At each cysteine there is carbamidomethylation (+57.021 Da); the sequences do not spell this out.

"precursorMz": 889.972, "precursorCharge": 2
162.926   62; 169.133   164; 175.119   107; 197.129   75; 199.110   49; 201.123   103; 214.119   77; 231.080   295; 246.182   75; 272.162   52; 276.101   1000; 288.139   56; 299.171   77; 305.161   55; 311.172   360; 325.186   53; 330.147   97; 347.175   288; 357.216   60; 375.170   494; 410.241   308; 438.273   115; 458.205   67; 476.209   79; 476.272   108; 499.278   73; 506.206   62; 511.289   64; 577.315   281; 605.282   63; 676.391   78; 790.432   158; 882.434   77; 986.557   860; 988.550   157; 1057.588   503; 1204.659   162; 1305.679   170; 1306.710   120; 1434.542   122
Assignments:
- int PV-CO, 169.133
- int PV, 197.129
- int VT, 201.123
- int VN, 214.119
- y2, 246.182
- b3, 276.101
- int GMV, 288.139
- int PVN, 311.172
- a4, 347.175
- y3-H2O, 357.216
- b4, 375.170
- int PVNV, 410.241
- y4, 476.272
- int PVNVT, 511.289
- y5, 577.315
- y6, 676.391
- y7, 790.432
- y9, 986.557
- y10, 1057.588
- y11, 1204.659
First choice: SGMVVTFAPVNVTTEVK
Posterior probability: 0.99
Elemental formula: C79H131N19O25S
Calculated mass: 1777.9284 Da
Bonds covered: 10 of 16
Order not fixed by the main ion series: S1-M3, V5-T6, P9-V10, T14-E15, V16-K17

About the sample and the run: Tissue lysis, acetone precipitation, reduction and alkylation, trypsin digestion, ZipTip C18 cleanup; nano-LC on a 50 cm PepMap C18 column with a Q Exactive, data-dependent top-10 HCD, label-free quantification. Conditions of this sample: organism: Carassius carassius. Cleaved with trypsin. Measurements were performed with Q Exactive as the instrument.